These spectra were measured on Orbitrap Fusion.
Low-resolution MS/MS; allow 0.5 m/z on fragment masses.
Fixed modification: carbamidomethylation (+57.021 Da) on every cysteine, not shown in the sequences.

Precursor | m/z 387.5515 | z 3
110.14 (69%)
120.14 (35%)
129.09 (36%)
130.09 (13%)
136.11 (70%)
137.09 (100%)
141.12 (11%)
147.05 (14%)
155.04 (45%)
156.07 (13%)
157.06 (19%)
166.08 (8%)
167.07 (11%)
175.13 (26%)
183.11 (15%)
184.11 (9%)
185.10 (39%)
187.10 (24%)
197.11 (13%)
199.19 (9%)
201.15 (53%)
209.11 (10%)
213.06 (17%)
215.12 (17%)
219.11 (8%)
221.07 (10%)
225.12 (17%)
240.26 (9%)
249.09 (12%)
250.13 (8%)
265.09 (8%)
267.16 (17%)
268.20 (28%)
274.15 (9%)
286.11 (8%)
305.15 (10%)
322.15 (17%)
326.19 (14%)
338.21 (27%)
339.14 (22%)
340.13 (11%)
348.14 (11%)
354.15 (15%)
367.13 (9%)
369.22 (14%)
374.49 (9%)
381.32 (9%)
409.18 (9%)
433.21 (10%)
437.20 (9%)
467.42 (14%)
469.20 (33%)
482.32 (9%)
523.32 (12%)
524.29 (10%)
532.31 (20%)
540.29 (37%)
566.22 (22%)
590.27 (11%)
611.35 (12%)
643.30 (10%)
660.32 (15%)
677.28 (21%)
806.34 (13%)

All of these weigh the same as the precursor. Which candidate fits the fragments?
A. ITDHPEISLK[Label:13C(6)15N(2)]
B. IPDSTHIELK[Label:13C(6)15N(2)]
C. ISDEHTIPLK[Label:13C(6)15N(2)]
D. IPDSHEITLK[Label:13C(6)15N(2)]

IPDSHEITLK[Label:13C(6)15N(2)], choice D. Per candidate, the matched b and y ions number 7 for A, 6 for B, 5 for C and 10 for D.

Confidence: secure
Labelled peaks: 137.09: y1-H2O, 110.14: imm. H, 155.04: y1, 185.10: y3^2+, 268.20: y2, 183.11: a2, 369.22: y3, 326.19: b3, 611.35: y5, 482.32: y4